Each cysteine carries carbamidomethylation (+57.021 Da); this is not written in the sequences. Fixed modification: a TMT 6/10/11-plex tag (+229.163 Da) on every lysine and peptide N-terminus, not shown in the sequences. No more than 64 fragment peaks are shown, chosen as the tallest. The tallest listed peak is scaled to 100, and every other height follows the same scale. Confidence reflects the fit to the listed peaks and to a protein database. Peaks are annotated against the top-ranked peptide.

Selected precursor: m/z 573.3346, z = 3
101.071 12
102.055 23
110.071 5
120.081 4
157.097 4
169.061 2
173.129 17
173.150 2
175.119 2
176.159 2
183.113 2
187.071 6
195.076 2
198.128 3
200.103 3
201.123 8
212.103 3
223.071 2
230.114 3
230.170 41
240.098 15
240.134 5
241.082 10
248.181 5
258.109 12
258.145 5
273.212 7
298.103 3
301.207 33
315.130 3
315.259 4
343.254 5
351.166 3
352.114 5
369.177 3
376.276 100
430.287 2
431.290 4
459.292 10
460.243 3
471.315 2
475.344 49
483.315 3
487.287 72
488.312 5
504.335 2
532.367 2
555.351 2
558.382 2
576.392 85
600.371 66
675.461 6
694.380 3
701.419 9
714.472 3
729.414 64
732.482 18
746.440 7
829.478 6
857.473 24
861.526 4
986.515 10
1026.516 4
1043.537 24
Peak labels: y1 at 376.276, y2 at 475.344, y3 at 576.392, y4 at 675.461, y5 at 732.482, y6 at 861.526, b1 at 301.207, b2 at 487.287, b3 at 600.371, b4 at 729.414, b5 at 857.473, b6 at 986.515, b7 at 1043.537, y3-18 at 558.382, y5-18 at 714.472, b7-17 at 1026.516, a1 at 273.212, a2 at 459.292, a4 at 701.419, a5 at 829.478, internal GV at 157.097, internal EG-18 at 169.061, internal VT-28 at 173.129, internal VT-18 at 183.113, internal EG at 187.071, internal VT at 201.123, internal EQ-28 at 230.114, internal EQ-18 at 240.098, internal GVT-18 at 240.134, internal EQ at 258.109, internal GVT at 258.145, internal QEG at 315.130, Q immonium at 101.071, E immonium at 102.055, cleaved tag at 230.170
Candidate peptides:
1. AWIEQEGVTVK | 99%
PTMs: only the fixed ones
Chemical formula: C73[13C]8H130N16[15N]2O22
Precursor error: +0.2 ppm
Intensity explained: 88%
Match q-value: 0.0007
Protein match: Annexin A8-like protein 1 (ANXA8L1, Q5VT79)
Location: 6-16
Observed mass: 1716.982 Da
Residues the ladder does not order: none

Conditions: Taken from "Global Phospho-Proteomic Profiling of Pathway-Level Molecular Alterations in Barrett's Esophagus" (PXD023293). This one is from Homo sapiens. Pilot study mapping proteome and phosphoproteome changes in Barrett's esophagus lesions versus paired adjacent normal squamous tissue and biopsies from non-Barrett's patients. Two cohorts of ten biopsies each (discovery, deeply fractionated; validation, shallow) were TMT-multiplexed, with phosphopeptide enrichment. Sample details: material: esophageal biopsy; multiplexed: Barrett's esophagus, paired adjacent normal and non-Barrett's control biopsies. Digest: trypsin. Acquired on Q Exactive HF-X. Multiply charged fragments may be listed at their singly charged m/z, since the data were charge-deconvoluted.